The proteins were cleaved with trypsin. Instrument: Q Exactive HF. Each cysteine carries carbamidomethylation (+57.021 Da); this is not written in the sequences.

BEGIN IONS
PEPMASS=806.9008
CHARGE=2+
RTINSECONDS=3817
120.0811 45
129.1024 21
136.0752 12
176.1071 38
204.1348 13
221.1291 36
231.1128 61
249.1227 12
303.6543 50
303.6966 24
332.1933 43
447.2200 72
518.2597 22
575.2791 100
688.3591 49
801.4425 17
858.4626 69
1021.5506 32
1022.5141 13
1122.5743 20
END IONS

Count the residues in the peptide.
Number of residues: 17.

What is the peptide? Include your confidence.
FTAGNTYGLIGAN(+0.98)GAGK
Confidence: confident, 99%
Alternatives: -

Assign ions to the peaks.
575.2791 -> y7, 447.2200 -> y5, 858.4626 -> y10, 231.1128 -> b2-H2O, 688.3591 -> y8, 120.0811 -> Imm-F, 332.1933 -> y4, 221.1291 -> a2, 1021.5506 -> y11, 518.2597 -> y6, 129.1024 -> y1-H2O, 1122.5743 -> y12, 801.4425 -> y9, 204.1348 -> y2, 136.0752 -> Imm-Y, 249.1227 -> b2

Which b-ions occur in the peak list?
b2.

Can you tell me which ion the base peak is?
The ion y7 gives the peak at m/z 575.2791; it corresponds to the last 7 residues (GANGAGK), charge 1+.